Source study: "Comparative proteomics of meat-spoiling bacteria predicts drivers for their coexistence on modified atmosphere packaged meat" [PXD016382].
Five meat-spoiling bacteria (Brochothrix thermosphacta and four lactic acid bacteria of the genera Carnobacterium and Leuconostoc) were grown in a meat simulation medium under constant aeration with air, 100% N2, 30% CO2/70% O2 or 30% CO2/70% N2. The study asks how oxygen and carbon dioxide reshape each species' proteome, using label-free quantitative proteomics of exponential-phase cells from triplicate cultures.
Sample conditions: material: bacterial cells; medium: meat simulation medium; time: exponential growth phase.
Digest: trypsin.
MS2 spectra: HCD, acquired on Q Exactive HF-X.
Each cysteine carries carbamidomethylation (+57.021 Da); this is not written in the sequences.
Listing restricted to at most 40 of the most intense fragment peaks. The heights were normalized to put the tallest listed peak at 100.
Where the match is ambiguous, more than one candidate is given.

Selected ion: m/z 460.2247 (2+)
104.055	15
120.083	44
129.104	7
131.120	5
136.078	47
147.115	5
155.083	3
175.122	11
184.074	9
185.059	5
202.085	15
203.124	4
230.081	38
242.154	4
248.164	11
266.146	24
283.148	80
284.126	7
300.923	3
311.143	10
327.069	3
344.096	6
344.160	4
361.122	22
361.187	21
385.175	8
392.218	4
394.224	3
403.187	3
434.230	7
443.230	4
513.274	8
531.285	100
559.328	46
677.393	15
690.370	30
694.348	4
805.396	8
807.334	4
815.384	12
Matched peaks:
  175.122 y1 +R
  361.187 y3 +GE
  559.328 y5 +VV
  690.370 y6 +M
  805.396 y7 +D
  230.081 b2 +ND
  361.122 b3 +M
  344.160 y3-NH3
  443.230 y4-NH3
  344.096 b3-NH3
  202.085 a2
  104.055 imm M
Proposed sequence: NDMVVGER [very strong, 99%]
Formula: C36H62N12O14S; Calculated monoisotopic mass: 918.4229 Da; Intensity explained: 33%; Bonds covered: 5 of 7; Precursor neutral mass: 918.435 Da; Residues the ladder does not order: G6-E7